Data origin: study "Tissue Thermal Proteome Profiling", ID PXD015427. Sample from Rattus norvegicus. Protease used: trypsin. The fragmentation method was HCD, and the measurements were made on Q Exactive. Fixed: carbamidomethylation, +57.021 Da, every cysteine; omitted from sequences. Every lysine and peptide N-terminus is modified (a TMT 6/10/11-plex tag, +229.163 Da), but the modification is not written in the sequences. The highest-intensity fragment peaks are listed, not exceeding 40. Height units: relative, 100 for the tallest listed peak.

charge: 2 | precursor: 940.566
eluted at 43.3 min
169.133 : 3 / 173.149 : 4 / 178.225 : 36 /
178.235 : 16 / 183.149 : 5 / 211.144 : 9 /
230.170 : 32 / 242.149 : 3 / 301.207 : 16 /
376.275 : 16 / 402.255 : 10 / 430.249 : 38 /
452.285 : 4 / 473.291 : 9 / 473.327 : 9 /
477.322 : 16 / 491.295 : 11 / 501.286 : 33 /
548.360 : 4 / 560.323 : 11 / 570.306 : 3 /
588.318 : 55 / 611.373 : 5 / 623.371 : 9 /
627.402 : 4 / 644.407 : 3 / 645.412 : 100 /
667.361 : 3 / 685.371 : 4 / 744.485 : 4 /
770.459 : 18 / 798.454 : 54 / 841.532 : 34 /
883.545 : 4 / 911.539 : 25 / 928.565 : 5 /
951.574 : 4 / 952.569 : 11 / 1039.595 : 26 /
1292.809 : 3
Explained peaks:
183.15  int. PI-CO
211.14  int. PI
230.17  whole tag
242.15  int. IQ
301.21  b1+
376.28  y1+
402.26  a2+
430.25  b2+
452.29  int. PIIQ
473.29  a3+
477.32  y2+
501.29  b3+
548.36  y3+
560.32  a4+
570.31  b4-H2O+
588.32  b4+
627.40  y4-H2O+
645.41  y4+
667.36  b5-H2O+
685.37  b5+
744.49  y5+
770.46  a6+
798.45  b6+
841.53  y6+
883.55  a7+
911.54  b7+
951.57  y7-H2O+
952.57  y7-NH3+
1039.60  b8+
1292.81  y10+
Plausible peptides:
#1 AEASPIIQPVPATK	secure
Chemical formula: C80[13C]8H148N18[15N]2O24
Intensity explained: 85%
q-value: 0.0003
Source protein: Ubiquitin carboxyl-terminal hydrolase 8 (Usp8, D3ZN39)
Location: 389-402
Organism: Rattus norvegicus
Precursor neutral mass: 1879.117 Da
Order taken from the database: none